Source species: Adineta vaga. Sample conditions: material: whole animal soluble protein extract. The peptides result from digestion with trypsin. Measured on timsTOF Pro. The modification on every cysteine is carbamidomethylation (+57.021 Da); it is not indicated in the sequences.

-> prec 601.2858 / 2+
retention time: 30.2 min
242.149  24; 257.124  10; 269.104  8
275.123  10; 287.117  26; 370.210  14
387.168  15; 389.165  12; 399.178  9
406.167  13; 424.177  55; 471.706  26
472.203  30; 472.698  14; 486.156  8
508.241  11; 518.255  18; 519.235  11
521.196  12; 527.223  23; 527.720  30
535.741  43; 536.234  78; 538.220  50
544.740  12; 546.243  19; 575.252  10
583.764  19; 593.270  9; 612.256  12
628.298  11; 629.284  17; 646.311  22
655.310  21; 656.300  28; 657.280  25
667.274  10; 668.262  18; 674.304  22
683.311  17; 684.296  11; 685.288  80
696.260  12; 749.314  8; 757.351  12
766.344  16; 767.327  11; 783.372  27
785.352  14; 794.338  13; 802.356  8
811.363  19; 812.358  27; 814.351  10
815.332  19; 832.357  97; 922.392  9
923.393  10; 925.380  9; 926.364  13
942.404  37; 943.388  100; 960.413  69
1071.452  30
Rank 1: LQQFFNHHM - 0.99
Modifications: none
Explained intensity: 54%
Bond coverage: 7 of 8
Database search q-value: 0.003
Peptide ends: one end was not made by the enzyme
Interpreted peaks:
  943.388 y7-NH3
  832.357 y6
  685.288 y5
  536.234 y8-NH3(2+)
  960.413 y7
  424.177 y3
  538.220 y4
  1071.452 y8-NH3
  472.203 y7-NH3(2+)
  287.117 y2
  242.149 b2
  815.332 y6-NH3
  546.243 int. FFNH
  668.262 y5-NH3
  370.210 b3
  406.167 y3-H2O
  389.165 int. NHH
  521.196 y4-NH3
  544.740 y8(2+)
  257.124 int. QQ
  275.123 int. HH
  399.178 int. FNH
  269.104 y2-H2O